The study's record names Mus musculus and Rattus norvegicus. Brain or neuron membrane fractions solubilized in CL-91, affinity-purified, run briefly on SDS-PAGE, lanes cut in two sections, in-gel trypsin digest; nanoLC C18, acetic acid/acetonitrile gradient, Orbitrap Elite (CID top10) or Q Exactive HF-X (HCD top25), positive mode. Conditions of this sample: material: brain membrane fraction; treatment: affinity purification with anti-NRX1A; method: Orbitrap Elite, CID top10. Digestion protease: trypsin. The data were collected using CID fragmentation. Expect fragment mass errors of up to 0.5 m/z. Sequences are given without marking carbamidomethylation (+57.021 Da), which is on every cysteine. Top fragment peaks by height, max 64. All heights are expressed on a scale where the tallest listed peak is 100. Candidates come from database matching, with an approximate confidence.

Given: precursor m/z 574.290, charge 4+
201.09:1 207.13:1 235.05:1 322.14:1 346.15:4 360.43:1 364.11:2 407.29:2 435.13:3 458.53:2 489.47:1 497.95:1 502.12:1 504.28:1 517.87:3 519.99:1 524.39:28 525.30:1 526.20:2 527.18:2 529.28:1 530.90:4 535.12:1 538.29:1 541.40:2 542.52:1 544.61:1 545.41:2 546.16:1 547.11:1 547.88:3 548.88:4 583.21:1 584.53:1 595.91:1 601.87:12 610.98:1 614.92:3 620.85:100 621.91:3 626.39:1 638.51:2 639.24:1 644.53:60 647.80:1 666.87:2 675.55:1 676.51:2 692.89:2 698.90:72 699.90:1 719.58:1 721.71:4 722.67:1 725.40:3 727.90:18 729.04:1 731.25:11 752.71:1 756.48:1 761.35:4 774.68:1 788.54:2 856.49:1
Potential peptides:
1. LSYAGGR(me)PPSYAGSPVHHAAER - 80%
2. none of these - 20%
Observed mass: 2293.131 Da
Peak annotations: 346.15 (b3-H2O), 364.11 (b3), 435.13 (b4), 530.90 (y10 2+), 601.87 (y17 3+), 620.85 (y18 3+), 644.53 (y19 3+), 698.90 (y20 3+), 727.90 (y21 3+), 731.25 (y14-NH3 2+ or y14-H2O 2+)